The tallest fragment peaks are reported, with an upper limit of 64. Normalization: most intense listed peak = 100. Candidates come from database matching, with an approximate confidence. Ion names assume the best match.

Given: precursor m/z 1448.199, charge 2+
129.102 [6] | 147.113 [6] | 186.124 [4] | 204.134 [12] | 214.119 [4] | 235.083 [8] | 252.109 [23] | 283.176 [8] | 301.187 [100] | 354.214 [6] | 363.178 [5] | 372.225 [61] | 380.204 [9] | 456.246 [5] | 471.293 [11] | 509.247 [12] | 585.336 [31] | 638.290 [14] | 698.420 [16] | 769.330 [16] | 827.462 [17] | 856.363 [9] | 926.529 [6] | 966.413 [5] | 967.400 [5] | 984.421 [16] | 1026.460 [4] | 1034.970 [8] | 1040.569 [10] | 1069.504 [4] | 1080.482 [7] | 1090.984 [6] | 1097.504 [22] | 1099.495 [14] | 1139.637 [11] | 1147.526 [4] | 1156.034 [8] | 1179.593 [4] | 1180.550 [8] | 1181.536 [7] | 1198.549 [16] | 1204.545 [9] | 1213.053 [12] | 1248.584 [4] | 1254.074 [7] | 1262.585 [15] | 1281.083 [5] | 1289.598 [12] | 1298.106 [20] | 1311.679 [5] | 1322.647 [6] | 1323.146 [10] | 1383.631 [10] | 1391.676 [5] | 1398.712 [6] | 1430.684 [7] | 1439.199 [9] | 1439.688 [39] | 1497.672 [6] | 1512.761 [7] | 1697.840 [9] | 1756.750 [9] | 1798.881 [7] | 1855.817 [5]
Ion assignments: 147.11: y1+; 204.13: y2+; 301.19: y3+; 372.23: y4+; 471.29: y5+; 585.34: y6+; 698.42: y7+; 827.46: y8+; 926.53: y9+; 1040.57: y10+; 1139.64: y11+; 1311.68: y13+; 1398.71: y14+; 1512.76: y15+; 1697.84: y17+; 1798.88: y18+; 1322.65: y25++; 252.11: b2+; 380.20: b3+; 509.25: b4+; 638.29: b5+; 769.33: b6+; 856.36: b7+; 984.42: b8+; 1097.50: b9+; 1198.55: b10+; 1383.63: b12+; 1497.67: b13+; 1756.75: b16+; 1855.82: b17+; 1034.97: b19++; 1099.50: b20++; 1156.03: b21++; 1213.05: b22++; 1262.59: b23++; 1298.11: b24++; 129.10: y1-H2O+; 186.12: y2-H2O+; 283.18: y3-H2O+; 354.21: y4-H2O+; 235.08: b2-NH3+; 363.18: b3-NH3+; 966.41: b8-H2O+; 967.40: b8-NH3+; 1080.48: b9-NH3+; 1180.55: b10-H2O+; 1181.54: b10-NH3+; 1026.46: b19-NH3++; 1090.98: b20-NH3++; 1147.53: b21-NH3++; 1204.55: b22-NH3++; 1254.07: b23-NH3++; 1289.60: b24-NH3++; 1069.50: a9+; 1439.20: parent-H2O++; 1439.69: parent-NH3++; 214.12: internal VN; 456.25: internal NVEI; 1323.15: y25++ 13C
ID: NHKEEMSQLTGQNSGDVNVEINVAPGK
Certainty: 99%
PTMs: none
Molecular formula: C119H195N37O45S
Monoisotopic mass: 2894.3828 Da
Matched intensity: 97%
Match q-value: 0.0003
Source protein: Keratin, type I cytoskeletal 9 (KRT9, P35527)
Position in protein: 291-317
Neutral mass: 2894.383 Da
Order not shown by the fragments: N1-H2, G11-Q12, G15-D16

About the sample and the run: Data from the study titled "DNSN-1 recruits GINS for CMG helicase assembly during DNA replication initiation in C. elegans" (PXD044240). Sample from Caenorhabditis elegans. Experimental condition: material: embryo extract; extract: immunoprecipitation of GFP- or TAP-tagged protein. The protease used was trypsin. Spectrometer: Q Exactive.